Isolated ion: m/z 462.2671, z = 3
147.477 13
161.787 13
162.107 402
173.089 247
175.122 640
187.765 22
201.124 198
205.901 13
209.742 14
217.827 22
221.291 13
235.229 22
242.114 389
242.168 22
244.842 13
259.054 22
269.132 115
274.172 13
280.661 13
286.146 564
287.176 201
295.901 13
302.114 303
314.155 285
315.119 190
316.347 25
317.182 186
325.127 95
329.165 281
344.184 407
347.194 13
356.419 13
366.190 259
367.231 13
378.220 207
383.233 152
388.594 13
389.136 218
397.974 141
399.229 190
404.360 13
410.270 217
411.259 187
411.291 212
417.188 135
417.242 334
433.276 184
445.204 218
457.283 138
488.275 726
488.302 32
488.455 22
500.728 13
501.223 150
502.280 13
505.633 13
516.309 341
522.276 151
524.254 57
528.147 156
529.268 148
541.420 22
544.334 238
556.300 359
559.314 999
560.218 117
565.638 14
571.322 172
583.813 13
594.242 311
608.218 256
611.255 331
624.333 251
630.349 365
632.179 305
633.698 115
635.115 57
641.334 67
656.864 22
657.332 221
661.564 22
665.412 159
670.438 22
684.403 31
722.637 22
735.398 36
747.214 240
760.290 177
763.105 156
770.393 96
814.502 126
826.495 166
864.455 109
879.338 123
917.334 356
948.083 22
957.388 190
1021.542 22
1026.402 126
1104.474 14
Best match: ASLLWALAAALER
Estimated confidence: probable
Calculated monoisotopic mass: 1383.7874 Da; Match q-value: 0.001; Order taken from the database: A1-W5, A6-L7, L11-E12
What each peak is:
- y(5), 559.314
- y(4), 488.275
- y(1), 175.122
- y(2)-H2O, 286.146
- y(6), 630.349
- y(3), 417.242
- b(6)-H2O, 624.333
- y(3)-H2O, 399.229
- b(5), 571.322
- b(8), 826.495
- b(4)-H2O, 367.231

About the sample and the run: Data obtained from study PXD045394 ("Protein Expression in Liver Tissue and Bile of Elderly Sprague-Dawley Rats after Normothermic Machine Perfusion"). In terms of species, the sample is from Rattus norvegicus. Conditions of this sample: strain: Sprague-Dawley; material: liver tissue. The proteins were cleaved with trypsin. MS used: impact II.